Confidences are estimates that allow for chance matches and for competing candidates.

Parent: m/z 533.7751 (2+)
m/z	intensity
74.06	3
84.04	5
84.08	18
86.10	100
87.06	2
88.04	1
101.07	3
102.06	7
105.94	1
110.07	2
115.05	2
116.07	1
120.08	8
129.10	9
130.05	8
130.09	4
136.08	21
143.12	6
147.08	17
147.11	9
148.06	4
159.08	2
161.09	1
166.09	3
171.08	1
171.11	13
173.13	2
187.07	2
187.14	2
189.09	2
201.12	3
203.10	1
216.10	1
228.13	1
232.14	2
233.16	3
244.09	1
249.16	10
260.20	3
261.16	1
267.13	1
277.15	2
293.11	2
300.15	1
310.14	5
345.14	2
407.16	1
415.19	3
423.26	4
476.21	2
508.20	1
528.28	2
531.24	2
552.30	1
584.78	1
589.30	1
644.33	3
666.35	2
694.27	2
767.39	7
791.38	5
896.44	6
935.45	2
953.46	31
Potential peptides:
1. IGETNEYIK (confidence 0.99)
Molecular formula: C47H75N11O17; Precursor mass error: +1.3 ppm; Explained intensity: 74%; Bond coverage: 8 of 8; Protein: DAF-16/FOXO Controlled, germline Tumor affecting (dct-16, Q9XX57); Residues: 54-62; Measured neutral mass: 1065.536 Da; Order not fixed by the main ion series: none
Assigned peaks:
147.11	y1 +K
260.20	y2 +I
423.26	y3 +Y
552.30	y4 +E
666.35	y5 +N
767.39	y6 +T
896.44	y7 +E
953.46	y8 +G
171.11	b2 +IG
300.15	b3 +E
129.10	y1-H2O
130.09	y1-NH3
935.45	y8-H2O
143.12	a2
159.08	internal GE-CO
187.07	internal GE
216.10	internal TN
244.09	internal NE
249.16	internal YI-CO
277.15	internal YI
293.11	internal EY
345.14	internal ETN
407.16	internal NEY
508.20	internal TNEY
74.06	imm(T)
84.04	imm(E-H2O)
84.08	imm(K-NH3)
86.10	imm(L/I)
87.06	imm(N)
102.06	imm(E)
136.08	imm(Y)

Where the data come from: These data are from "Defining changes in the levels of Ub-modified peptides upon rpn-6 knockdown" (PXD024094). Organism: Caenorhabditis elegans. Worms lysed in urea, trypsin digested, diGly (K-ε-GG) antibody enrichment of Ub-peptides, C18 StageTip cleanup, label-free LC-MS/MS on Q Exactive Plus. Sample conditions: material: whole worms; genotype: wild type; time: day 5 of adulthood; extract: diGly (K-ε-GG) peptide enrichment; treatment: vector RNAi (control). Digestion enzyme: trypsin. Fragmented using HCD.